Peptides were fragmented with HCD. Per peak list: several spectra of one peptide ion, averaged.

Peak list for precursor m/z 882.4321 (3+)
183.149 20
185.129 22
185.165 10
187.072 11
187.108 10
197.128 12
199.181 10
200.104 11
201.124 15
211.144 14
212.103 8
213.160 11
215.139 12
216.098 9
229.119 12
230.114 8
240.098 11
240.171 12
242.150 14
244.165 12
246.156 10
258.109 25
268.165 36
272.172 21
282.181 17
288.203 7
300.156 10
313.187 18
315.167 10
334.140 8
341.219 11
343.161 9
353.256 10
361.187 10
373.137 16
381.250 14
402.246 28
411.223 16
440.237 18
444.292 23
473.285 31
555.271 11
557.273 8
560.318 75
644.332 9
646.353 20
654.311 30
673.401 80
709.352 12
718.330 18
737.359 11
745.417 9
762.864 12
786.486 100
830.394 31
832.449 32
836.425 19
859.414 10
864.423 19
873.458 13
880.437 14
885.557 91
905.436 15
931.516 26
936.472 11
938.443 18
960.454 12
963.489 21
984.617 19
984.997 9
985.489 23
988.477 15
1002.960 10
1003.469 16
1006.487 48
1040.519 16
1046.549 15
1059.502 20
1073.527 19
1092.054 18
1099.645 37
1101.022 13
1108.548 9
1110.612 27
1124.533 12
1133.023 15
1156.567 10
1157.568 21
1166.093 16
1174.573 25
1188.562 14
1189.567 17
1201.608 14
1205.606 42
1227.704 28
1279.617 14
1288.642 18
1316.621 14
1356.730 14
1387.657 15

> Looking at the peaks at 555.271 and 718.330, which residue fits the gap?
Here the gap is 163.059, a match for tyrosine (Y) with its residue mass of 163.063.

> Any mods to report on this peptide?
Yes, it bears oxidation on M5.

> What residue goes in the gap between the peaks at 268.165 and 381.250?
The residue mass of leucine or isoleucine (L/I) is 113.084, which matches the gap of 113.085.

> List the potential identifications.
{"GPILM(ox)LEGFFHAQDLEIYDQHR": "confident"}

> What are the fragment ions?
| m/z | ion |
|---|---|
| 440.237 | y3 |
| 555.271 | y4 |
| 718.330 | y5 |
| 960.454 | y7 |
| 1073.527 | y8 |
| 1188.562 | y9 |
| 1316.621 | y10 |
| 1387.657 | y11 |
| 762.864 | y12++ |
| 938.443 | y15++ |
| 1002.960 | y16++ |
| 1059.502 | y17++ |
| 1133.023 | y18++ |
| 1189.567 | y19++ |
| 268.165 | b3 |
| 381.250 | b4 |
| 1101.022 | y18-CH4SO++ |
| 1157.568 | y19-CH4SO++ |
| 240.171 | a3 |
| 353.256 | a4 |
| 1003.469 | y16++ isotope |

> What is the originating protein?
Alanine racemase, catabolic (dadX, P29012), residues 74 to 95.